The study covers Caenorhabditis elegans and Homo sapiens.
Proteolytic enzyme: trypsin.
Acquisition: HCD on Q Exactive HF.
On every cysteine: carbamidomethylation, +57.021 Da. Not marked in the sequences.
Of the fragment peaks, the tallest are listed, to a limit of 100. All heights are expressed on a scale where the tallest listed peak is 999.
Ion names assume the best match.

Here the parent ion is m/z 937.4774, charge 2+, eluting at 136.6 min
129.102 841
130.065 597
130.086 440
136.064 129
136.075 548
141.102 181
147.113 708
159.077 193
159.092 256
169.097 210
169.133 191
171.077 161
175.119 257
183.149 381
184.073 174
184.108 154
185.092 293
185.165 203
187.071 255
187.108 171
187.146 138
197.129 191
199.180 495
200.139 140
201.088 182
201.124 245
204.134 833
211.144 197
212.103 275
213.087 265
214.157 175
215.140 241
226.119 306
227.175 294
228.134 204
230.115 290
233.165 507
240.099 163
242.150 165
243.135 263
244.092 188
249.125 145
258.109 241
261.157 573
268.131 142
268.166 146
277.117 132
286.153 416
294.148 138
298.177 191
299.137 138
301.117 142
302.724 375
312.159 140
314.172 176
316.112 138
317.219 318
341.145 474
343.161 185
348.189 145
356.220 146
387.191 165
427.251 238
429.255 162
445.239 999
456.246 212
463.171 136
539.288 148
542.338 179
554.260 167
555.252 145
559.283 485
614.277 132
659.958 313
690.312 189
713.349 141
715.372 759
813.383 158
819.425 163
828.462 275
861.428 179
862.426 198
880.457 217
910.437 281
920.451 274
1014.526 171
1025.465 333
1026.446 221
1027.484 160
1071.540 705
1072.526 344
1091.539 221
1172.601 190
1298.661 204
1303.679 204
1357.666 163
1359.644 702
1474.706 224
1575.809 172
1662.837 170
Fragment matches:
147.113: y(1) +K
348.189: y(3) +SN
445.239: y(4) +P
559.283: y(5) +N
715.372: y(7) +GV
828.462: y(8) +I
1014.526: y(9) +W
1071.540: y(10) +G
1298.661: y(12) +NI
261.157: b(2) +IF
690.312: b(6)
129.102: y(1)-H2O
130.086: y(1)-NH3
233.165: a(2)
299.137: internal NPS
316.112: internal EGE
159.092: imm. W
Top candidate: IFEGENIGWIGVNPSNK
How sure: 99%
Also possible: none
Modifications: none
Molecular formula: C85H128N22O26
Calculated mass: 1872.9370 Da
Precursor error: +1.7 ppm
Intensity explained: 28%
From protein: Elongator complex protein 1 (elpc-1, Q9N595)
Residues whose order the peaks leave open: I1-F2, E3-E5, G11-V12, S15-N16